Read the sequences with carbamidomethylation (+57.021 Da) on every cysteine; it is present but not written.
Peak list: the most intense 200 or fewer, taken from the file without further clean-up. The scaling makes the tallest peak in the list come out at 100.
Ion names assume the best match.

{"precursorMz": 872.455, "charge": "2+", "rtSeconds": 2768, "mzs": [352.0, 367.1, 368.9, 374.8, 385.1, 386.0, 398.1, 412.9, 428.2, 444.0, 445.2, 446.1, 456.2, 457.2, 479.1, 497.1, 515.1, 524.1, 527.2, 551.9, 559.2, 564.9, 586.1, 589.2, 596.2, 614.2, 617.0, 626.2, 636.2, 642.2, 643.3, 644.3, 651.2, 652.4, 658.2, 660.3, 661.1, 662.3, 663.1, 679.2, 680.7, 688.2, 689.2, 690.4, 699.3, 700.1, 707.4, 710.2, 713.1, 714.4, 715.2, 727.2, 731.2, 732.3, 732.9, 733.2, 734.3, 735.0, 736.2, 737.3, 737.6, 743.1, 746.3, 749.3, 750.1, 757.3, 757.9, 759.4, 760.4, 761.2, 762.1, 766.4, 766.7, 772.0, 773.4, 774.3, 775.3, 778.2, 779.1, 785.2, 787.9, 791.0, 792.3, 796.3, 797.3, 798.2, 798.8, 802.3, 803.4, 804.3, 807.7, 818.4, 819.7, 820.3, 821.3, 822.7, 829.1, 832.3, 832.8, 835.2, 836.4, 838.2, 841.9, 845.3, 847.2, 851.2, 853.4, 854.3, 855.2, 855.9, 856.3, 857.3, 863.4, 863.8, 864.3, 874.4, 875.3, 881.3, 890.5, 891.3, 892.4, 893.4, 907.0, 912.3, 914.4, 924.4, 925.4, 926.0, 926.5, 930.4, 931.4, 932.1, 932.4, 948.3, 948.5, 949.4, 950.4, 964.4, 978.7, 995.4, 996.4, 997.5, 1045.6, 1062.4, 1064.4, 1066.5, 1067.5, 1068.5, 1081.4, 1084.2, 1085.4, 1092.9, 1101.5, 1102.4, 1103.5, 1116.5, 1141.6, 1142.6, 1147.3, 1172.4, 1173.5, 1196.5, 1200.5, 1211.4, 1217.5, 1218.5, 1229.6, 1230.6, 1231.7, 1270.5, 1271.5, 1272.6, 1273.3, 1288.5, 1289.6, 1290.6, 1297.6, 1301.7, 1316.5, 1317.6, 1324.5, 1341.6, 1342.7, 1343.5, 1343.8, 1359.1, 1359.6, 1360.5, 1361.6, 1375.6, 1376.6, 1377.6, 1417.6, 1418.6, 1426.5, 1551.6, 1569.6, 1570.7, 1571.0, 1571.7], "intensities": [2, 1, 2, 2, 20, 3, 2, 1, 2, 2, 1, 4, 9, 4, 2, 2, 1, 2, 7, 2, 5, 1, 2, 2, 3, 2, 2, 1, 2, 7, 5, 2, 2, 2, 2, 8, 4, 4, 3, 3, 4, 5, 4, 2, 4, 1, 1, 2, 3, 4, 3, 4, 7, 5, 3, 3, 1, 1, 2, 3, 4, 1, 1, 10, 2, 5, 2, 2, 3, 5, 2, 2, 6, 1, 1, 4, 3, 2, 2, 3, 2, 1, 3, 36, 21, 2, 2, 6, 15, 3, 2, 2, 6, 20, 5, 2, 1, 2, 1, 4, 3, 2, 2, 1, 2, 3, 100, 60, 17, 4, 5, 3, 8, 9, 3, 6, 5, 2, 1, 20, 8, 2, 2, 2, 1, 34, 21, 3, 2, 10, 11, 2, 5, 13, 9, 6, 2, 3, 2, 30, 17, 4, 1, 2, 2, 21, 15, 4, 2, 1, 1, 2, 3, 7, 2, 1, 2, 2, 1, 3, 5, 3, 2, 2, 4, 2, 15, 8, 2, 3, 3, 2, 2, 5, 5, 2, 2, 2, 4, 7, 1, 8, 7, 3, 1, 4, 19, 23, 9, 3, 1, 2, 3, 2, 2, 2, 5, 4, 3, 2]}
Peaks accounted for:
385.1 → y3 +PIR
456.2 → y4 +A
527.2 → y5 +A
642.2 → y6 +D
699.3 → y7 +G
796.3 → y8 +P
853.4 → y9 +G
924.4 → y10 +A
995.4 → y11 +A
1066.5 → y12 +A
1229.6 → y13 +Y
1316.5 → y14 +S
1417.6 → y15 +T
749.3 → b7
820.3 → b8 +A
891.3 → b9 +A
948.3 → b10 +G
1102.4 → b12 +PG
1217.5 → b13 +D
1288.5 → b14 +A
1359.6 → b15 +A
1569.6 → b17 +PI
660.3 → b6-H2O
731.2 → b7-H2O
802.3 → b8-H2O
803.4 → b8-NH3
930.4 → b10-H2O
931.4 → b10-NH3
1270.5 → b14-H2O
1271.5 → b14-NH3
1341.6 → b15-H2O
792.3 → a8
386.0 → y3 iso1
700.1 → y7 iso1
750.1 → b7 iso1
797.3 → y8 iso1
804.3 → b8-NH3 iso1
821.3 → b8 iso1
854.3 → y9 iso1
892.4 → b9 iso1
925.4 → y10 iso1
996.4 → y11 iso1
1067.5 → y12 iso1
1103.5 → b12 iso1
1218.5 → b13 iso1
1230.6 → y13 iso1
1272.6 → b14-NH3 iso1
1289.6 → b14 iso1
1342.7 → b15-H2O iso1
1418.6 → y15 iso1
1570.7 → b17 iso1
Peptide candidates:
#1 IVNTSYAAAGPGDAAPIR: confident, 99%
Modifications: none
Formula: C76H122N22O25
Monoisotopic mass: 1742.8951 Da
Neutral mass: 1742.895 Da

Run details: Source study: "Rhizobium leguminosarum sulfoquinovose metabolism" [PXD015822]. Source organism: Rhizobium cf. leguminosarum. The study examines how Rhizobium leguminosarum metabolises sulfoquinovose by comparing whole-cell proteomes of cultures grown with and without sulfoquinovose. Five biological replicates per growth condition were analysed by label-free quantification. The sample: material: whole cell lysate; treatment: sulfoquinovose. Protease used: trypsin. Spectra from LTQ Orbitrap Elite, fragmentation method CID. Fragment masses are of low resolution, good to about 0.5 m/z.